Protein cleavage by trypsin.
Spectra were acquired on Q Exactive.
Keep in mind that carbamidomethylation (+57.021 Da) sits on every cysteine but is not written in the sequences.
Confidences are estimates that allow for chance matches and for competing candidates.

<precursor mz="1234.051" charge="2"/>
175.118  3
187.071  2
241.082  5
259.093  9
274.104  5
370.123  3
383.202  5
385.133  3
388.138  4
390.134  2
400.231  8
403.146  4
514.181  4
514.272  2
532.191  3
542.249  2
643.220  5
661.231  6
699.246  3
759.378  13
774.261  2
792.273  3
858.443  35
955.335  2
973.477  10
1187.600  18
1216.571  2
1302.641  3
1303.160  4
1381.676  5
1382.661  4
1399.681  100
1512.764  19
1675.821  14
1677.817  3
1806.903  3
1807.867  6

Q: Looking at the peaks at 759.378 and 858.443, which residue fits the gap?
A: With a residue mass of 99.068, valine (V) matches the gap of 99.065.

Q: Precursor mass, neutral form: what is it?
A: 2466.087 Da; that is (m/z − 1.00728) times 2.

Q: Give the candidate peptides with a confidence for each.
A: SGEEEEMYLPDTIDVGTSNPQR
Estimated confidence: 99%
Next best: none in contention

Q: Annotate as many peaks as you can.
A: 1399.681 y13, 858.443 y8, 1512.764 y14, 1187.600 y11, 1675.821 y15, 759.378 y7, 973.477 y9, 259.093 internal EE, 400.231 y3, 661.231 b6, 383.202 y3-NH3, 241.082 internal EE-H2O, 274.104 b3, 1381.676 y13-H2O, 643.220 b6-H2O, 403.146 b4, 514.181 b5-H2O, 1382.661 y13-NH3, 388.138 internal EEE, 792.273 b7, 1302.641 y12, 385.133 b4-H2O, 532.191 b5, 370.123 internal EEE-H2O, 175.118 y1, 955.335 b8, 774.261 b7-H2O, 187.071 internal GE, 390.134 internal EEM, 514.272 y4, 542.249 internal PDTID

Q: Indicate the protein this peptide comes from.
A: Ras-related protein RABG3e (RABG3E, Q9XI98), residues 179 to 200; number of other genes with the same peptide: 1.

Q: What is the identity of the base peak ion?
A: The identity of the m/z 1399.681 peak is y13: the last 13 residues (PDTIDVGTSNPQR), charge 1+.

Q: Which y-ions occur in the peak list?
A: y1, y3, y4, y7, y8, y9, y11, y12, y13, y14 and y15.